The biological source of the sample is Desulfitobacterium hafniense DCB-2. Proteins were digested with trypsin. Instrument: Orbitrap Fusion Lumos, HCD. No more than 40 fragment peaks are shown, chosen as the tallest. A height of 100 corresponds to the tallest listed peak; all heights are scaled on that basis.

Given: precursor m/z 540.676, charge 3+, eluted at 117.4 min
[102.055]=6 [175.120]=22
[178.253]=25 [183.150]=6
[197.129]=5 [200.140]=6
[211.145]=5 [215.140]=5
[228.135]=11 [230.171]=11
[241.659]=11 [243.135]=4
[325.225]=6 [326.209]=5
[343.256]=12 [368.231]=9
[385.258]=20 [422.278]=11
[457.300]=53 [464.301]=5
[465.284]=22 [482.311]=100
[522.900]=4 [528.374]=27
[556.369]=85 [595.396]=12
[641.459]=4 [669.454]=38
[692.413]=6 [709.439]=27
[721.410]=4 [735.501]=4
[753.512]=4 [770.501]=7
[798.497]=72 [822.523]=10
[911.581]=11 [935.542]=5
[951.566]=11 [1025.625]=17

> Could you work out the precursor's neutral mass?
1619.006 Da. Working: subtract the proton mass 1.00728 from the m/z, then multiply by 3.

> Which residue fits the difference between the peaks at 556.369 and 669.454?
It works out to 113.085, which fits leucine or isoleucine (L/I) (residue mass 113.084).

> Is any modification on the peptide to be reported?
Yes, it bears a TMT 6/10/11-plex tag on the N-terminus.

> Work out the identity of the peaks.
m/z 175.120: y1+ +R
m/z 385.258: y3+ +PL
m/z 482.311: y4+ +P
m/z 241.659: y4++
m/z 595.396: y5+ +I
m/z 709.439: y6+ +N
m/z 822.523: y7+ +I
m/z 951.566: y8+ +E
m/z 343.256: b1+ +(tmt)-L
m/z 457.300: b2+ +N
m/z 556.369: b3+ +V
m/z 669.454: b4+ +I
m/z 798.497: b5+ +E
m/z 911.581: b6+ +I
m/z 1025.625: b7+ +N
m/z 368.231: y3-NH3+
m/z 464.301: y4-H2O+
m/z 465.284: y4-NH3+
m/z 692.413: y6-NH3+
m/z 528.374: a3+
m/z 641.459: a4+
m/z 770.501: a5+
m/z 183.150: internal-IP-CO
m/z 200.140: internal-IN-CO
m/z 211.145: internal-IP
m/z 215.140: internal-IE-CO
m/z 228.135: internal-IN
m/z 243.135: internal-IE
m/z 102.055: Imm-E
m/z 230.171: cleaved tag

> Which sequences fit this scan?
(tmt)-LNVIEINIPPLR
P(correct): 99%

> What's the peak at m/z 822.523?
The ion y7+ accounts for m/z 822.523: the last 7 residues (INIPPLR), charge 1+.

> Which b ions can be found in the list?
b1, b2, b3, b4, b5, b6 and b7.

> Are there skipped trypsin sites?
It has none.

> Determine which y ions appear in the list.
y1, y3, y4, y5, y6, y7 and y8.